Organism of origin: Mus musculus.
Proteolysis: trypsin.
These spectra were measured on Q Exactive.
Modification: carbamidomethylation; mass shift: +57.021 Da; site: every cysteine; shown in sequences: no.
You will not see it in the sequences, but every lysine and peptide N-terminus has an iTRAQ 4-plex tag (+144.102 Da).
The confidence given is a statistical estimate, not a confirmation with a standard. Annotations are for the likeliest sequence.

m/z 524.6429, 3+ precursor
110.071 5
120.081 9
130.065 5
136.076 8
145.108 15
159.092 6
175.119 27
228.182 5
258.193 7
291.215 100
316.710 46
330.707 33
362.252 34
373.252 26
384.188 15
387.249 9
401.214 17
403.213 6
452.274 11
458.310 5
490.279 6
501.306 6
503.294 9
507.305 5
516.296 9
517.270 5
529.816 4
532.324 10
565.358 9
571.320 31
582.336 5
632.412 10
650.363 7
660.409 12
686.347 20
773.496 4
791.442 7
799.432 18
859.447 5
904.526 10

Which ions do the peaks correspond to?
145.108 -> intact tag | 159.092 -> W immonium | 175.119 -> y1+ | 330.707 -> b3++ | 384.188 -> y3-NH3+ | 387.249 -> b4++ | 401.214 -> y3+ | 501.306 -> b6++ | 529.816 -> b7++ | 571.320 -> y5+ | 632.412 -> a3+ | 660.409 -> b3+ | 686.347 -> y6+ | 773.496 -> b4+ | 799.432 -> y7+

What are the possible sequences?
KGWILDGIPER (prob. 99%)